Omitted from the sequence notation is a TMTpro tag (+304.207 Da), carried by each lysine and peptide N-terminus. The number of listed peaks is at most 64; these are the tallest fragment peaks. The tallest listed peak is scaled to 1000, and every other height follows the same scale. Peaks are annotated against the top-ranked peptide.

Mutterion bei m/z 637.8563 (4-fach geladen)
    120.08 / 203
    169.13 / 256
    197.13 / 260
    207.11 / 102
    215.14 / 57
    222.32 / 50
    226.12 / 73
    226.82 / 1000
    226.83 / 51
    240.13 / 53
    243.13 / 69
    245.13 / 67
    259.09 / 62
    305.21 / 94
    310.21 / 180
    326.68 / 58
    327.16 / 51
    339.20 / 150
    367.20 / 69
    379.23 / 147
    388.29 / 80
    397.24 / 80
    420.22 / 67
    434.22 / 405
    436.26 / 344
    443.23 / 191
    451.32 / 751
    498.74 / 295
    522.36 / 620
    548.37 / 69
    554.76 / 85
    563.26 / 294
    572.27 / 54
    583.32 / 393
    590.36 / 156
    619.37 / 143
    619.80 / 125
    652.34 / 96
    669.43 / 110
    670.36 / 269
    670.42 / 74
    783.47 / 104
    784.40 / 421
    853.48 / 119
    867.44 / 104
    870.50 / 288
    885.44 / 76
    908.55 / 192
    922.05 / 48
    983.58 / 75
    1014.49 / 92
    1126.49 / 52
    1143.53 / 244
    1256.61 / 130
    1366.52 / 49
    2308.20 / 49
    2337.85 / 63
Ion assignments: y1 +K = 451.32 | y2 +A = 522.36 | y4 +FN = 783.47 | y5 +S = 870.50 | y6 +I = 983.58 | y8^2+ +PV = 590.36 | b1 +M = 436.26 | b2 +F = 583.32 | b3 +S = 670.36 | b4 +N = 784.40 | b5 +T = 885.44 | b6 +E = 1014.49 | b7 +E = 1143.53 | b8 +L = 1256.61 | y3-17 = 619.37 | y5-17 = 853.48 | b3-18 = 652.34 | b5-18 = 867.44 | b7-17 = 1126.49 | internal PV-28 = 169.13 | internal PV = 197.13 | internal EL-28 = 215.14 | internal EL = 243.13 | internal EE = 259.09 | internal LPV = 310.21 | internal PVIS = 397.24 | imm(F) = 120.08 | tag ion = 305.21
Plausible peptides:
1. MFSNTEELLPVISFNAK | 99%
Chemical formula: C104[13C]14H188N22[15N]4O33S; Backbone bonds with an ion: 14 of 16; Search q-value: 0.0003; Order not shown by the fragments: P10-V11, F14-N15

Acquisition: Digested with trypsin. MS/MS acquired on Orbitrap Fusion Lumos.